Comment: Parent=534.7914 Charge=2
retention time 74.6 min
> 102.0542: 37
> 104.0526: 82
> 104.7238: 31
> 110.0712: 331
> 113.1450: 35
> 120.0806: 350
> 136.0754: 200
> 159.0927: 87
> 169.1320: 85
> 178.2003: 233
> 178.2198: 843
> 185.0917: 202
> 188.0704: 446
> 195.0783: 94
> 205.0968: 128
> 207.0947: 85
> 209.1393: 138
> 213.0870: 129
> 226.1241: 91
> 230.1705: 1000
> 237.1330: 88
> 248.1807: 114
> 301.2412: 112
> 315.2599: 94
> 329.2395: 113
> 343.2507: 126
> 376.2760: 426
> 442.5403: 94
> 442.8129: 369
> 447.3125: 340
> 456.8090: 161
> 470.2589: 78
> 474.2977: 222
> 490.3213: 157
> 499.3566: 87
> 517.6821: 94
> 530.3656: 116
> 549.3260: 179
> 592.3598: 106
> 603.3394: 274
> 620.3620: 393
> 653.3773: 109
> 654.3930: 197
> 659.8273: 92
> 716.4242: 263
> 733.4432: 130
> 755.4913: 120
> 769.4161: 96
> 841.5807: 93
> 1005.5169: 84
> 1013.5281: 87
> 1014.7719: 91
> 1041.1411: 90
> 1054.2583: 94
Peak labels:
205.0968 y1 +W
329.2395 b1 +[TMT6plex]-V
549.3260 b3 +YG
620.3620 b4 +A
733.4432 b5 +L
474.2977 b2-H2O
301.2412 a1
104.0526 imm(M)
136.0754 imm(Y)
159.0927 imm(W)
230.1705 cleaved tag
Ranking:
* [TMT6plex]-VYGALMW (confidence 0.65)
* other (confidence 0.35)
Precursor neutral mass: 1067.568 Da

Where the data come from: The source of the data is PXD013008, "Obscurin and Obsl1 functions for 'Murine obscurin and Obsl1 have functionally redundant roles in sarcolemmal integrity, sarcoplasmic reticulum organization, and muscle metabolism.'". Sample source (organism): Mus musculus. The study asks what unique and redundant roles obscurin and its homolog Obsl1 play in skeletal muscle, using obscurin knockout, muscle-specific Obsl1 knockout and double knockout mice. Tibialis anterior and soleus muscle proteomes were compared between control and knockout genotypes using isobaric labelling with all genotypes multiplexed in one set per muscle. The sample: run type: fraction series; material: soleus muscle. Proteins were cut into peptides with trypsin. Run on LTQ Orbitrap Elite, fragmented with HCD.